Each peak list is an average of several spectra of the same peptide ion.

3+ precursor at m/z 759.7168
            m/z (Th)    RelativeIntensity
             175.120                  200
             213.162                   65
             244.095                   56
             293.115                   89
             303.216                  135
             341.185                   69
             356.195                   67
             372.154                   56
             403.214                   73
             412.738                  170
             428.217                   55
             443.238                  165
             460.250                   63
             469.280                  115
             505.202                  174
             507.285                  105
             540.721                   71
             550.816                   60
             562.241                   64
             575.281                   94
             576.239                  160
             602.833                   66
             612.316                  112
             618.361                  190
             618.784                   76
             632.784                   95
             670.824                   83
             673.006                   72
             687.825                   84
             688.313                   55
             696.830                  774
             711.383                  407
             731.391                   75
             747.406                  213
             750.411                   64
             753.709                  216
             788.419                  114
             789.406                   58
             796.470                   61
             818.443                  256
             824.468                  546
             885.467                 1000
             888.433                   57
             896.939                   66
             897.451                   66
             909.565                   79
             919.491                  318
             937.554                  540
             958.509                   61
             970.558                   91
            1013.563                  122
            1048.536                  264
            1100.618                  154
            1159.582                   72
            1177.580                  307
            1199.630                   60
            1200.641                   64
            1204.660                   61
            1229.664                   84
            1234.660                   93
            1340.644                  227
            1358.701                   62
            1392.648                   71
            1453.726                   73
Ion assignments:
y1 +R: 175.120
y2 +K: 303.216
y5 +SVE: 618.361
y6 +E: 747.406
y7 +A: 818.443
y8 +T: 919.491
y8^2: 460.250
y9 +E: 1048.536
y10 +E: 1177.580
y11 +Y: 1340.644
y11^2: 670.824
y12 +L: 1453.726
Peptide matches:
1. RPAS[Formyl]EAALLYEETAESVEKR (tentative, 60%)
2. [Formyl]-RPASEAALLYEETAESVEKR (speculative, 35%)
The site of the modification is ambiguous.
Protein: Heat shock protein 15 (hslR, P0ACG8)
Residues: 76-95

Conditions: Taxon: Escherichia coli. How were the ions fragmented? By HCD.